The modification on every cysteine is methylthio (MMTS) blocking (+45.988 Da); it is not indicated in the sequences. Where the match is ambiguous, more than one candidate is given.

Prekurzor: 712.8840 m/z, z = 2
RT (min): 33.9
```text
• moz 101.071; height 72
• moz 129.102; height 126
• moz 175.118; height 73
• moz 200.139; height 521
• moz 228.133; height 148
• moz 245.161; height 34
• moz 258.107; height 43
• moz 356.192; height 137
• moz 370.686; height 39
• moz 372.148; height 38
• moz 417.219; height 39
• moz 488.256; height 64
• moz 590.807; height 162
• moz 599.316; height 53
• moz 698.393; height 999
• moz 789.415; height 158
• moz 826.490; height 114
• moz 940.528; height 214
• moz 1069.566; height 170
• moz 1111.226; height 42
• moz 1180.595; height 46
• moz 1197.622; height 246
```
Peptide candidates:
1. NIQENKPLAQNR, 99%
Modifications: none | Elemental formula: C59H101N21O20 | Error: +0.2 ppm | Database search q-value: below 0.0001 | From protein: Polyphosphatidylinositol phosphatase INP53 (INP53, Q12271) | Protein's organism: Saccharomyces cerevisiae | Order not fixed by the main ion series: N1-I2, P7-L8, Q10-N11
Interpreted peaks: 698.393 y6, 200.139 a2, 1197.622 y10, 940.528 y8, 1069.566 y9, 590.807 y10-17^2, 228.133 b2, 356.192 b3, 826.490 y7, 175.118 y1, 101.071 Q immonium, 488.256 y4, 599.316 y10^2, 1180.595 y10-17, 258.107 int(QE), 417.219 y3, 372.148 int(QEN)

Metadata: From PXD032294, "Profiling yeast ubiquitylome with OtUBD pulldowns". Sample from Saccharomyces cerevisiae. Conditions of this sample: material: whole cell lysate, affinity pulldown eluate; medium: YPD; time: mid-exponential phase. The digestion used trypsin. Instrument: Q Exactive.